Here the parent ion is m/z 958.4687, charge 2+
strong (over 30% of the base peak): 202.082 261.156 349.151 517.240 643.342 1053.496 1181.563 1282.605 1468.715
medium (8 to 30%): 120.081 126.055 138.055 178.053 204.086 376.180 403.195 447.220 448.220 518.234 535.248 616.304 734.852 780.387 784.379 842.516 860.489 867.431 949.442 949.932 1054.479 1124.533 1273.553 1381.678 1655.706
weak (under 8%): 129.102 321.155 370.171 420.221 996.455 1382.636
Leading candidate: SNFVSVTGAGESHPVADNK [near certain]
Precursor error: +8.2 ppm
Bonds covered: 13 of 18
Measured neutral mass: 1914.923 Da
Peak identities: [(120.081, "F immonium"), (129.102, "y1-H2O+"), (202.082, "b2+"), (261.156, "y2+"), (321.155, "a3+"), (349.151, "b3+"), (376.180, "y3+"), (420.221, "a4+"), (447.220, "y4+"), (448.220, "b4+"), (517.240, "b5-H2O+"), (535.248, "b5+"), (616.304, "b6-H2O+"), (643.342, "y6+"), (734.852, "y15++"), (784.379, "y16++"), (867.431, "y8+"), (949.442, "p-H2O++"), (1053.496, "y10+"), (1124.533, "y11+"), (1181.563, "y12+"), (1282.605, "y13+"), (1381.678, "y14+"), (1468.715, "y15+")]

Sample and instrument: The protease used was trypsin. Measured on Q Exactive (HCD).